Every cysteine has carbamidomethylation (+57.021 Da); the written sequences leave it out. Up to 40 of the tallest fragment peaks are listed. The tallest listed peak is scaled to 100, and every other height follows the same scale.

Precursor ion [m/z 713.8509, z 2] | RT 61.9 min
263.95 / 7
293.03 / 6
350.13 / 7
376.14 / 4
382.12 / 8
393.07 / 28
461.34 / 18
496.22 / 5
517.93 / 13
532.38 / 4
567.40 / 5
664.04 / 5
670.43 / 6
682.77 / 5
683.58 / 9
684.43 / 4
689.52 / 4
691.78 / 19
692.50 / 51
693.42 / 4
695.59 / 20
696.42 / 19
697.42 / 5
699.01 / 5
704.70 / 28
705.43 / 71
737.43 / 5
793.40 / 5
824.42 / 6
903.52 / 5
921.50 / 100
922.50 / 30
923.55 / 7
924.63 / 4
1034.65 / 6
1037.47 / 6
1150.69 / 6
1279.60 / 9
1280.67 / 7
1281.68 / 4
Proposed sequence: (carb)-GYEIPEYGRTAK (confidence 85%)
Modified residues: carbamylation on the N-terminus
Elemental formula: C63H95N17O21
Neutral mass: 1425.687 Da
Residues whose order the peaks leave open: G8-K12
Assigned peaks: y5 532.38, y6 695.59, y7 824.42, y8 921.50, y8++ 461.34, y9 1034.65, y9++ 517.93, y11++ 664.04, b2 263.95, b3 393.07, y8-H2O 903.52, b3-NH3 376.14, p-H2O++ 704.70, y8 13C 922.50

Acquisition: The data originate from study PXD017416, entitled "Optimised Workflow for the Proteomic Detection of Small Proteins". Sample: Bacillus subtilis subsp. subtilis str. 168. Experimental condition: strain: 168 trp+; material: cells; extract: Lys-C digest; method: LTQ Orbitrap Elite, CID. Peptides were fragmented with CID. Fragment masses are of low resolution, good to about 0.5 m/z.